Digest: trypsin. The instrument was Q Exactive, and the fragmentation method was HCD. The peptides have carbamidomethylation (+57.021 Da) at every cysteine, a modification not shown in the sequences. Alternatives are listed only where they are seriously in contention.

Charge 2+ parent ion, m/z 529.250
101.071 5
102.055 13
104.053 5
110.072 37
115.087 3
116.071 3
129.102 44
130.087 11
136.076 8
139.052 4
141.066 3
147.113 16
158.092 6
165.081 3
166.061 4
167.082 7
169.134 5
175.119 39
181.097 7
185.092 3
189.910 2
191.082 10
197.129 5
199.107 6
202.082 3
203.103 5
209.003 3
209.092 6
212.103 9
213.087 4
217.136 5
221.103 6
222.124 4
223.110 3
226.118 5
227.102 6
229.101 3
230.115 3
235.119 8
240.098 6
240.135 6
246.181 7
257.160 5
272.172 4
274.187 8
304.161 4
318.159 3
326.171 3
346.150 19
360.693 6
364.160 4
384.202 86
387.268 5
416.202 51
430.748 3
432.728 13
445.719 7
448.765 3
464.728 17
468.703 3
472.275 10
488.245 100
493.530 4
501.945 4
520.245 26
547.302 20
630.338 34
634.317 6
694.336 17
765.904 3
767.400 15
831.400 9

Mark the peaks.
175.119: y1
274.187: y2
387.268: y3
547.302: y4
694.336: y5
831.400: y6
416.202: y6++
464.728: y7++
227.102: b2
364.160: b3
158.092: y1-NH3
257.160: y2-NH3
630.338: y5-CH4SO
767.400: y6-CH4SO
384.202: y6-CH4SO++
432.728: y7-CH4SO++
209.092: b2-H2O
346.150: b3-H2O
102.055: a1
199.107: a2
520.245: precursor-H2O++
104.053: imm M
110.072: imm H

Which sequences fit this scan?
EPHM[Oxidation]CLVR
Confidence: confident, 99%

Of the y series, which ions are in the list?
y1, y2, y3, y4, y5, y6 and y7.